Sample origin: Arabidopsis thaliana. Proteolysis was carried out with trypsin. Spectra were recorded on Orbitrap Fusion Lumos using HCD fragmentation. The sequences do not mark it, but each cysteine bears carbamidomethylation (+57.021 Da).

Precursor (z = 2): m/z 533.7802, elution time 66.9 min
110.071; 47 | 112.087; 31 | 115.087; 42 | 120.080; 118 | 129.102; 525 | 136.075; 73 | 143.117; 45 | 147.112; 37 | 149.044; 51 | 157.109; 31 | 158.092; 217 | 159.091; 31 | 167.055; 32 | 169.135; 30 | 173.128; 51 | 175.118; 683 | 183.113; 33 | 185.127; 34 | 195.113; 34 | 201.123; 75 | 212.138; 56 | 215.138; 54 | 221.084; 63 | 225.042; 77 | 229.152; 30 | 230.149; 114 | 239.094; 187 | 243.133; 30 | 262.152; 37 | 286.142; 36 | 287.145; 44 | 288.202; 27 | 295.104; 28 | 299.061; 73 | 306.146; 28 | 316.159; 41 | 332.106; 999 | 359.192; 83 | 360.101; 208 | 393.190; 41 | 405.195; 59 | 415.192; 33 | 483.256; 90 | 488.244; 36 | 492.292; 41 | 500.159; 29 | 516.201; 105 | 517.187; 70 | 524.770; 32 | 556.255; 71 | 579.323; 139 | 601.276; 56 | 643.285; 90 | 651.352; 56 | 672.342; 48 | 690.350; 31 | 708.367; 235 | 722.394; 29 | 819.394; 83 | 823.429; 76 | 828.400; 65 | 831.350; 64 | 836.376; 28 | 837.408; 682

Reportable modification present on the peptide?
No, nothing to report.

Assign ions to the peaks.
- 175.118: y1
- 288.202: y2
- 492.292: y4
- 579.323: y5
- 708.367: y6
- 837.408: y7
- 483.256: y8 2+
- 230.149: b2
- 359.192: b3
- 157.109: y1-H2O
- 158.092: y1-NH3
- 690.350: y6-H2O
- 819.394: y7-H2O
- 212.138: b2-H2O
- 524.770: parent-H2O 2+
- 112.087: immonium R-NH3
- 120.080: immonium F

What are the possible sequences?
TKEESGFLR
Posterior probability: 0.99

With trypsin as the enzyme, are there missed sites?
After K2; 1 in total.

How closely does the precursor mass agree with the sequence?
m/z (calc) = 533.7800; error = +0.4 ppm.

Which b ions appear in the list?
b2 and b3.

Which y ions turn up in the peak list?
y1, y2, y4, y5, y6, y7 and y8.